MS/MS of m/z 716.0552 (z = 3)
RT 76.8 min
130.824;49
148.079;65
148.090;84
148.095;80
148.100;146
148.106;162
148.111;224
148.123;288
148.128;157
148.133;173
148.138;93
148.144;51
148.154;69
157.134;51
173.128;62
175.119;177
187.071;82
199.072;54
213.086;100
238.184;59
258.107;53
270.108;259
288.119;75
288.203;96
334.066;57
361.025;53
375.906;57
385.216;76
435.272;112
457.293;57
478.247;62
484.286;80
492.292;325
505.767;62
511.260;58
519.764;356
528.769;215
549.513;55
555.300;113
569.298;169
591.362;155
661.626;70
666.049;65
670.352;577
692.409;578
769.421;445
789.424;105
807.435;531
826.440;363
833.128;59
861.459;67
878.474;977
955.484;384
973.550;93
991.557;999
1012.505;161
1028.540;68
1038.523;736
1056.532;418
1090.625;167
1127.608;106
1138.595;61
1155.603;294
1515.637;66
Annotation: 991.557 -> y9, 878.474 -> y8, 1038.523 -> b10-18, 692.409 -> y6, 670.352 -> b6, 807.435 -> y7, 769.421 -> b7, 1056.532 -> b10, 955.484 -> b9, 826.440 -> b8, 519.764 -> b10-18(2+), 492.292 -> y4, 1155.603 -> b11, 270.108 -> internal GET-18, 528.769 -> b10(2+), 175.119 -> y1, 569.298 -> b11-18(2+), 1090.625 -> y10, 591.362 -> y5, 435.272 -> y3, 1127.608 -> a11, 789.424 -> y7-18, 288.203 -> y2, 973.550 -> y9-18, 187.071 -> internal AD, 484.286 -> b4, 385.216 -> b3, 288.119 -> internal GET, 1028.540 -> a10, 478.247 -> b9(2+)
Rank 1: RIDVADVGETVLADTVGFIR
Est. probability: 99%
Alternative assignments: nothing close
PTMs: none; Elemental formula: C94H156N26O31; Share of listed intensity explained: 75%; Backbone bonds with an ion: 16 of 19; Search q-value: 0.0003; Source protein: GTPase HflX (hflX, P25519); Protein positions: 238-257; Organism: Escherichia coli; Measured neutral mass: 2145.144 Da; Stretches of unproven order: R1-D3, A5-D6

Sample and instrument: The sample originates from Escherichia coli. Recorded for this sample: material: Fanconi anaemia monoubiquitin ligase complex; extract: SCX fractionation; fraction: SCX 25 to 28. Digestion: trypsin. Instrument = Q Exactive.